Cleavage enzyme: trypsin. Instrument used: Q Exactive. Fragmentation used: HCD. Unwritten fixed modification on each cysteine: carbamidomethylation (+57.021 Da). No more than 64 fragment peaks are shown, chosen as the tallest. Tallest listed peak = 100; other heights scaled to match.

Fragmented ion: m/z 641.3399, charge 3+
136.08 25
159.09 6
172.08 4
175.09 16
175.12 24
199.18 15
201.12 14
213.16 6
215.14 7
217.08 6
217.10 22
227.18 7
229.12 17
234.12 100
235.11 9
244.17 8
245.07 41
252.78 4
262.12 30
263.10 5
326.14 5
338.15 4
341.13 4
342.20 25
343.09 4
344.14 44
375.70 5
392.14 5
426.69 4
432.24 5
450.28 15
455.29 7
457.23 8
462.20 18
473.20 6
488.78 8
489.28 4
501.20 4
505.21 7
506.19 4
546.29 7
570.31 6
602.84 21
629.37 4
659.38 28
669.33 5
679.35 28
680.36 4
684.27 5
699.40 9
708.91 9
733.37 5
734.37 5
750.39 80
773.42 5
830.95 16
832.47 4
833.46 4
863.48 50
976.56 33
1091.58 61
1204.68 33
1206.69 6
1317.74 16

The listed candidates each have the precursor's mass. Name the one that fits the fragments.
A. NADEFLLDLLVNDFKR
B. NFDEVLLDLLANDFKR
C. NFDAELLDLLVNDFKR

(B)
Matched b and y ions per candidate: 3 for A, 20 for B and 6 for C.

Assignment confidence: confident, 99%
Ions assigned:
m/z 234.12: a2
m/z 750.39: y6
m/z 1091.58: y9
m/z 863.48: y7
m/z 344.14: int(DEV)
m/z 245.07: int(DE)
m/z 976.56: y8
m/z 1204.68: y10
m/z 262.12: b2
m/z 679.35: y5
m/z 659.38: y11^2+
m/z 342.20: int(EVL)
m/z 175.12: y1
m/z 602.84: y10^2+
m/z 229.12: int(EV)
m/z 830.95: y14^2+
m/z 1317.74: y11
m/z 450.28: y3
m/z 199.18: int(LL-CO)
m/z 201.12: int(EV-CO)
m/z 708.91: y12^2+
m/z 235.11: int(FD-CO)
m/z 488.78: y8^2+
m/z 457.23: int(DEVL)
m/z 455.29: int(EVLL)
m/z 546.29: y9^2+
m/z 227.18: int(LL)
m/z 213.16: int(VL)
m/z 217.08: int(DE-CO)
m/z 432.24: y7^2+
m/z 773.42: y13^2+
m/z 326.14: int(DEV-H2O)
m/z 375.70: y6^2+
m/z 392.14: int(FDE)
m/z 733.37: y6-NH3
m/z 263.10: int(FD)
m/z 506.19: b4